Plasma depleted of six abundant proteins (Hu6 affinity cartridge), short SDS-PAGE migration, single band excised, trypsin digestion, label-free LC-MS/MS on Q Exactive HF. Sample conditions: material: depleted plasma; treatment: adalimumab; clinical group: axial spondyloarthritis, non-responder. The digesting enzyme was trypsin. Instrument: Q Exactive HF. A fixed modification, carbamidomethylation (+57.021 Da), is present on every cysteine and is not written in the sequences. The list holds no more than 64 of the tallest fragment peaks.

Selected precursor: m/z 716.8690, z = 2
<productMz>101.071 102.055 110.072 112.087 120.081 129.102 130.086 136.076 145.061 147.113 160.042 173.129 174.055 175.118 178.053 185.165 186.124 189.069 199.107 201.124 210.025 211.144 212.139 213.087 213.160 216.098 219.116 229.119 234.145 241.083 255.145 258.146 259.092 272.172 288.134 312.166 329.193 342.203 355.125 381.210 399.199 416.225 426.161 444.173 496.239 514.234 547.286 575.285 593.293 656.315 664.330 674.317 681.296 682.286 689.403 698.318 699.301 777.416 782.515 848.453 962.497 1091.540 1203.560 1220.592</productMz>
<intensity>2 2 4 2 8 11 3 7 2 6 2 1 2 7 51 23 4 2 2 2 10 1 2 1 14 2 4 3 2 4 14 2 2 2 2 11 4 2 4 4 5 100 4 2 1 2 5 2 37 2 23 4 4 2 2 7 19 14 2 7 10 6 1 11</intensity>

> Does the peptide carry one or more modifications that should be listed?
None to report.

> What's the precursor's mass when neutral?
The value is 1431.723 Da, the product of (m/z − 1.00728) and 2.

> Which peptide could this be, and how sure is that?
#1 LVEENALAPDFSK (0.99)

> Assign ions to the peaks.
mz,ion
147.113,y1
234.145,y2
381.210,y3
496.239,y4
593.293,y5
664.330,y6
777.416,y7
848.453,y8
962.497,y9
1091.540,y10
213.160,b2
342.203,b3
129.102,y1-H2O
130.086,y1-NH3
575.285,y5-H2O
1203.560,y11-NH3
185.165,a2
444.173,EENA internal
102.055,Imm-E
120.081,Imm-F

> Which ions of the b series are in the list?
b2 and b3.